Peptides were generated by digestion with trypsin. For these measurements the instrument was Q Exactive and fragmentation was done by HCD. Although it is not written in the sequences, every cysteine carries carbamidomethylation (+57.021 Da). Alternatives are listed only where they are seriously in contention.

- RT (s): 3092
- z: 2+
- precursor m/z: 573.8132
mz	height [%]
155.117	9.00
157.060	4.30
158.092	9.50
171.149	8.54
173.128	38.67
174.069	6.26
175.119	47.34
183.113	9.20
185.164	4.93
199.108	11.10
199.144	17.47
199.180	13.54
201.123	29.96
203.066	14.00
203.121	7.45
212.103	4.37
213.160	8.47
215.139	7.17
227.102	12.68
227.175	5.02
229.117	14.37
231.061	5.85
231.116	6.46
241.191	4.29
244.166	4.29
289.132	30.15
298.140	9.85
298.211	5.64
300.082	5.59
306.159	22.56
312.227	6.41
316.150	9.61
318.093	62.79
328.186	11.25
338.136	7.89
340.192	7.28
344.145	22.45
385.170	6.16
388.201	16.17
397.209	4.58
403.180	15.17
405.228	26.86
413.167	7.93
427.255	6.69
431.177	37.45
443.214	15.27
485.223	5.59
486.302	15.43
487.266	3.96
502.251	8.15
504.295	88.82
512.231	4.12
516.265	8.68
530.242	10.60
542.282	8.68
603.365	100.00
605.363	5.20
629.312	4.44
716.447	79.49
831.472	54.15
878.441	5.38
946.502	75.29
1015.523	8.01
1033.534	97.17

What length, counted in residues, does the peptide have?
Residue count: 10.

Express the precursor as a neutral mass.
The expression (m/z − 1.00728) × 2 evaluates to 1145.612 Da.

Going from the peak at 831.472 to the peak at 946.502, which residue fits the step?
The residue mass of aspartate (D) is 115.027, which matches the gap of 115.030.

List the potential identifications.
LSDDLVVVMR
Est. probability: 0.99

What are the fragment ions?
175.119 is y1+ | 306.159 is y2+ | 405.228 is y3+ | 504.295 is y4+ | 603.365 is y5+ | 716.447 is y6+ | 831.472 is y7+ | 946.502 is y8+ | 1033.534 is y9+ | 201.123 is b2+ | 316.150 is b3+ | 431.177 is b4+ | 158.092 is y1-NH3+ | 289.132 is y2-NH3+ | 388.201 is y3-NH3+ | 487.266 is y4-NH3+ | 1015.523 is y9-H2O+ | 183.113 is b2-H2O+ | 298.140 is b3-H2O+ | 413.167 is b4-H2O+ | 173.128 is a2+ | 403.180 is a4+ | 171.149 is int VV-CO | 185.164 is int LV-CO | 199.144 is int VV | 203.066 is int SD | 203.121 is int VM-CO | 213.160 is int LV | 229.117 is int DL | 231.061 is int DD | 231.116 is int VM | 298.211 is int VVV | 300.082 is int SDD-H2O | 312.227 is int LVV | 318.093 is int SDD | 328.186 is int DLV | 344.145 is int DDL | 427.255 is int DLVV | 443.214 is int DDLV